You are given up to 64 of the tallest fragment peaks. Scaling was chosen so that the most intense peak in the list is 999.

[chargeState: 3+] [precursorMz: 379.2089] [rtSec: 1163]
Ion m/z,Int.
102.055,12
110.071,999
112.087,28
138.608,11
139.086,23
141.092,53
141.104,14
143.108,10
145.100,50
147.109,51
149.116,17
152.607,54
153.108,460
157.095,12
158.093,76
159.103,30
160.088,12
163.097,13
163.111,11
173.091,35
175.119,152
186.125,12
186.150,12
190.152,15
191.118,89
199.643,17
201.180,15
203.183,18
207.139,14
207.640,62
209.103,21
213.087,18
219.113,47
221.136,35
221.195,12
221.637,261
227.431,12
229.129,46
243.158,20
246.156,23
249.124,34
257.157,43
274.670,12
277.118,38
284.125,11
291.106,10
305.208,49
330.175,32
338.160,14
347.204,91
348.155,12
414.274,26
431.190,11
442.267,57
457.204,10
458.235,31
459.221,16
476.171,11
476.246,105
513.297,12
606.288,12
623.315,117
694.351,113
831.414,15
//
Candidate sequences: {"[iTRAQ8plex]-HAFETAR": "99%"}
Mods: an iTRAQ 8-plex tag on the N-terminus
Chemical formula: C43[13C]7H78N15[15N]O14
Mass error: -3.5 ppm
Share of listed intensity explained: 66%
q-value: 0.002
Order not fixed by the main ion series: none
Fragment ions:
175.119,y1
246.156,y2
347.204,y3
476.246,y4
623.315,y5
694.351,y6
442.267,b1
221.637,b1^2
257.157,b2^2
158.093,y1-NH3
229.129,y2-NH3
330.175,y3-NH3
458.235,y4-H2O
459.221,y4-NH3
606.288,y5-NH3
414.274,a1
173.091,internal-TA
191.118,internal-AF-CO
219.113,internal-AF
249.124,internal-FE-CO
277.118,internal-FE
348.155,internal-AFE
102.055,immonium E
110.071,immonium H
112.087,immonium R-NH3

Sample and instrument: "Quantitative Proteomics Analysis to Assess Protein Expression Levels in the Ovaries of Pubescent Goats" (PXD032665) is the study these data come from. This sample is of Capra hircus origin. Proteolysis was carried out with trypsin. What were the spectra measured on? Q Exactive HF.